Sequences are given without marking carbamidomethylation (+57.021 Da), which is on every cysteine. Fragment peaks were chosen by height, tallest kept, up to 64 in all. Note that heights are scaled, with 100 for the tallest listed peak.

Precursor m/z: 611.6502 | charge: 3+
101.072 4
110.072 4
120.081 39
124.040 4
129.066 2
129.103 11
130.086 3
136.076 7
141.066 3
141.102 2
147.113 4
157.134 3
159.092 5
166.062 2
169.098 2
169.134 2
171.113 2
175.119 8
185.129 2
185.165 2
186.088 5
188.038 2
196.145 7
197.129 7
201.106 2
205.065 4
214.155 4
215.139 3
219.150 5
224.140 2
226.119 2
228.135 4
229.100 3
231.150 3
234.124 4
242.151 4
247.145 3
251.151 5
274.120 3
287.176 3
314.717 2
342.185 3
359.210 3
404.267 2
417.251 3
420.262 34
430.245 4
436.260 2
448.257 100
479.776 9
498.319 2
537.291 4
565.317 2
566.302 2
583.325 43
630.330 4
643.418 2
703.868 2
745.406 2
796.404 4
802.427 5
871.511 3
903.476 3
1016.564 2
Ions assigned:
175.12 → y1+ +R
314.72 → y5++
871.51 → y7+ +NE
436.26 → y7++
479.78 → y8++ +S
537.29 → y9++ +D
630.33 → y10++ +W
703.87 → y11++ +F
796.40 → y13++ +AN
242.15 → b2+ +QL
498.32 → y4-NH3+
224.14 → b2-H2O+
101.07 → a1+
214.16 → a2+
120.08 → imm F
159.09 → imm W
Peptide matches: {"QLANFWDSNELAIRR": "confident, 99%"}
Elemental formula: C81H125N25O24
Theoretical neutral mass: 1831.9329 Da
Cleavages seen: 8 of 14
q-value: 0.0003
Residues the ladder does not order: Q1-L2, A3-N4, N9-E10, L11-R14

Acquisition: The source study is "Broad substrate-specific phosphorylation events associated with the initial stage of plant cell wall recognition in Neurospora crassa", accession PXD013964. Sample organism: Neurospora crassa. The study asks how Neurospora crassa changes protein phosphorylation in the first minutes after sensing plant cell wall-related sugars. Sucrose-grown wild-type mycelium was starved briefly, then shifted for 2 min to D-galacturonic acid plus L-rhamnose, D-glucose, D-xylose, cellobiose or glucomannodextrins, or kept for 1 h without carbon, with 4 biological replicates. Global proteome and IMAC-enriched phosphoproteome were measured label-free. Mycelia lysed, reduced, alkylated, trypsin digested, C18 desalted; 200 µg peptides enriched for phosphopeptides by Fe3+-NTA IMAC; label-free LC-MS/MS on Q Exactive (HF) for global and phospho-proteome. The proteins had been digested by trypsin.